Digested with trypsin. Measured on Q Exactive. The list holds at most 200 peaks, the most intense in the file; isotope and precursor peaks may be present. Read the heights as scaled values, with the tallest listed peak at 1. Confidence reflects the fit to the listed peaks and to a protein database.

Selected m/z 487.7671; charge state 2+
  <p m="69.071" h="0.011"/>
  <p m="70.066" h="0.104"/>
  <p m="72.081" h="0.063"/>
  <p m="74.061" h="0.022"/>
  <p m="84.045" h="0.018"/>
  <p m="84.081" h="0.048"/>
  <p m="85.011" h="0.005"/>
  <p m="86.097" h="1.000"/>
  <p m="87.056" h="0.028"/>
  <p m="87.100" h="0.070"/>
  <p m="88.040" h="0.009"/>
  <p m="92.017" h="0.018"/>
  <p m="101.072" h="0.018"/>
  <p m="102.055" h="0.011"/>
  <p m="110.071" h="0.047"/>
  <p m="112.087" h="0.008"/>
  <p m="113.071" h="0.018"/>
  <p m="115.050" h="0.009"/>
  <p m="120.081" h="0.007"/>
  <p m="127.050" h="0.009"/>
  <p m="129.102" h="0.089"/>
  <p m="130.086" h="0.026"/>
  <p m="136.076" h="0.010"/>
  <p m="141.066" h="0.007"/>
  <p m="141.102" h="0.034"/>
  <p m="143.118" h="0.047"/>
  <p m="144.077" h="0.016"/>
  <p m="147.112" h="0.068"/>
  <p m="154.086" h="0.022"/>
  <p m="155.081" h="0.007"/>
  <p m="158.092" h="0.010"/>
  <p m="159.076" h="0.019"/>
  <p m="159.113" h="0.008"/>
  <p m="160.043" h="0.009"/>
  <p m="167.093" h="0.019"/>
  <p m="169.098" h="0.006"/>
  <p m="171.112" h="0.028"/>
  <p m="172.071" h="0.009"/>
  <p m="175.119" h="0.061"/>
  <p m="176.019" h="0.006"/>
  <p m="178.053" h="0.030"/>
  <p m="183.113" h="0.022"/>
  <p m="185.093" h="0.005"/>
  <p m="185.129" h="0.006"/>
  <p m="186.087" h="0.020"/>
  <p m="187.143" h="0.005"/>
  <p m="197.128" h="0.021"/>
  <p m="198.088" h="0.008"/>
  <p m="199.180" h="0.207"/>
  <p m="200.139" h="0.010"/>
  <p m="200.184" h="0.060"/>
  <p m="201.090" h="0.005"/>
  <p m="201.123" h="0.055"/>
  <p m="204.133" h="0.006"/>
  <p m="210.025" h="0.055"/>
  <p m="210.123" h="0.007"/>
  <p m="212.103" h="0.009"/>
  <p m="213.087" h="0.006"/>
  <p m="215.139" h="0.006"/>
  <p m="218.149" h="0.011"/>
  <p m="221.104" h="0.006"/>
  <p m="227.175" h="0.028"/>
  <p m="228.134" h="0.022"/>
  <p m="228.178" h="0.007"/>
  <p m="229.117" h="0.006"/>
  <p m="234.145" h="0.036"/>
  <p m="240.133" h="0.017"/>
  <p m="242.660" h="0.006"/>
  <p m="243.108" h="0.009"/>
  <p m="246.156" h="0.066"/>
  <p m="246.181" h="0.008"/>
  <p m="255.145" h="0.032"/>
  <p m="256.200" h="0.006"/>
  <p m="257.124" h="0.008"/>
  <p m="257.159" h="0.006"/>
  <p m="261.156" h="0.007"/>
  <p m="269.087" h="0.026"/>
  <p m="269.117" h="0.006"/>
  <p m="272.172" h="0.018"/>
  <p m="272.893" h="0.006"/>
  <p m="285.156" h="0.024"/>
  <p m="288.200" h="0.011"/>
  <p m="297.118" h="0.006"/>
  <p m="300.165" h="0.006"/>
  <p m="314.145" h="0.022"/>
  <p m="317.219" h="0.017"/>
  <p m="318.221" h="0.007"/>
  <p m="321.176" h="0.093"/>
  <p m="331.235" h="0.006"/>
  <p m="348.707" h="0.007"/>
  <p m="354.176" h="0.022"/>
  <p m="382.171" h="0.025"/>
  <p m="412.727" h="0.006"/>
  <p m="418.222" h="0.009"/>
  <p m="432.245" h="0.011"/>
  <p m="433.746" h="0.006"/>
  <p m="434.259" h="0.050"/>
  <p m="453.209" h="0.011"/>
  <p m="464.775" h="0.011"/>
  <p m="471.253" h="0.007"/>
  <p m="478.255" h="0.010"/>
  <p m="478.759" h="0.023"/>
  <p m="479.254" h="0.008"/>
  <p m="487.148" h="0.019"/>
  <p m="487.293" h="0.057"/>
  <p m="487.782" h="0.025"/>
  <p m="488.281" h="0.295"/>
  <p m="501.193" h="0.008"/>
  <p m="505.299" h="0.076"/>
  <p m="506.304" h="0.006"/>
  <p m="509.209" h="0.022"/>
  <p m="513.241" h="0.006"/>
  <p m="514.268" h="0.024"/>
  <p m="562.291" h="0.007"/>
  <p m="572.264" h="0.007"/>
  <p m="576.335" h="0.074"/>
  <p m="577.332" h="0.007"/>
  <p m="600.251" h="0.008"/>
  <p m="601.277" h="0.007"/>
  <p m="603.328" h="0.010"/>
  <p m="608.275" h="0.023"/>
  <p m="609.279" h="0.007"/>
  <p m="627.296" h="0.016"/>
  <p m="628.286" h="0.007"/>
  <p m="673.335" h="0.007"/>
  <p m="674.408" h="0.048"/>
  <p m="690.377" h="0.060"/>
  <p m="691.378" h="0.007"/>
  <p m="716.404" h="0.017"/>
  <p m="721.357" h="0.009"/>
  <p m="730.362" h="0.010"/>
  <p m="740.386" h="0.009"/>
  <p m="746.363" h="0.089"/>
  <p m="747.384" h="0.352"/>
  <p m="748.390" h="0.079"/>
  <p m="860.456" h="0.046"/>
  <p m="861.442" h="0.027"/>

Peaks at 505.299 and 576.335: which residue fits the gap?
gap=71.036; residue=alanine (A); residue mass=71.037

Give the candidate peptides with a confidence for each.
- GGLGNAALSSK	0.99

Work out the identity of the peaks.
84.081 imm K-NH3, 86.097 imm L/I, 87.056 a2, 87.100 imm L/I M+1, 115.050 b2, 129.102 y1-H2O, 130.086 y1-NH3, 143.118 int GL-CO, 144.077 int GN-CO, 147.112 y1, 158.092 int NA-CO, 171.112 int GL, 172.071 int GN, 183.113 int LS-H2O, 185.129 int AL, 186.087 int NA, 200.139 a3, 201.123 int LS, 210.123 b3-H2O, 228.134 b3, 234.145 y2, 243.108 int GNA, 257.124 int NAA, 257.159 a4, 285.156 b4, 314.145 int GNAA, 321.176 y3, 382.171 b5-NH3, 434.259 y4, 453.209 b6-NH3, 478.759 precursor-H2O²⁺, 505.299 y5, 506.304 y5 M+1, 576.335 y6, 690.377 y7, 691.378 y7 M+1